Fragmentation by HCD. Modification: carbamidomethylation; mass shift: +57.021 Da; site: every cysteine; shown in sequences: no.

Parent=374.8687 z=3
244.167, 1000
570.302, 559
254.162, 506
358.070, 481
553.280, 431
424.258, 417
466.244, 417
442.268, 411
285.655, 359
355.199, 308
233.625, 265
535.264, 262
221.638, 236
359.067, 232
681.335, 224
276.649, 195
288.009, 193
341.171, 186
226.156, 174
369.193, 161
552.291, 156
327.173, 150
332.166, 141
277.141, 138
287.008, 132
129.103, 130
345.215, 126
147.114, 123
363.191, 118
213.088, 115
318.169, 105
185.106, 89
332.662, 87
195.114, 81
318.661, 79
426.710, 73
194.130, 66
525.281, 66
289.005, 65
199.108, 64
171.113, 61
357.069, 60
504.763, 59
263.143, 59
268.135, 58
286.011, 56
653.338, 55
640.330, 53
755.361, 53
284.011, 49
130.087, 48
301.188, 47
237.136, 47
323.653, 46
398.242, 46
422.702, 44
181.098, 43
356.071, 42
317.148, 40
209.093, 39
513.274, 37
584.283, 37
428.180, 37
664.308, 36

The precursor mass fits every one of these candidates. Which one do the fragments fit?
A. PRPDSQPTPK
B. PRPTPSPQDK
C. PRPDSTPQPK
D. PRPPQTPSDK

Best fit: A

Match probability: 99%
Fragment assignments: 129.103 y1-H2O; 130.087 y1-NH3; 147.114 y1; 171.113 int PT-CO; 181.098 int PT-H2O; 199.108 int PT; 213.088 int PD; 221.638 y4^2+; 226.156 y2-H2O; 233.625 b4^2+; 237.136 b2-NH3; 244.167 y2; 254.162 b2; 268.135 b5-H2O^2+; 277.141 b5^2+; 332.166 b6-H2O^2+; 341.171 b6^2+; 345.215 y3; 369.193 precursor-NH3^3+; 424.258 y4-H2O; 426.710 y8-NH3^2+; 428.180 int PDSQ; 442.268 y4; 466.244 b4; 504.763 y9-NH3^2+; 513.274 y9^2+; 525.281 a5; 535.264 b5-H2O; 553.280 b5; 640.330 y6-NH3; 653.338 a6; 664.308 b6-NH3; 681.335 b6; 755.361 y7-NH3